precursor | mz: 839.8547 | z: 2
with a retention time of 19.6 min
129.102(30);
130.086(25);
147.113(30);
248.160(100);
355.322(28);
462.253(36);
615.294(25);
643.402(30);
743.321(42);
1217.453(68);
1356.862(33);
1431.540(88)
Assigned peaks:
147.113: y1 +K
248.160: y2 +T
1431.540: b12
129.102: y1-H2O
130.086: y1-NH3
Matches:
#1 C[Carbamidomethyl]C[Carbamidomethyl]KESTSSESFQTK | weak

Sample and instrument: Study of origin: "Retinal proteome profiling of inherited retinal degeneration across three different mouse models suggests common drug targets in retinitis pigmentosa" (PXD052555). Sample species: Mus musculus. The sample: material: retina; genotype: wild type; health: healthy; time: postnatal day 38; setting: dark rearing to postnatal day 28, then cyclic light rearing for 9 days; sex: female. Digested with trypsin. Instrument: Q Exactive, HCD.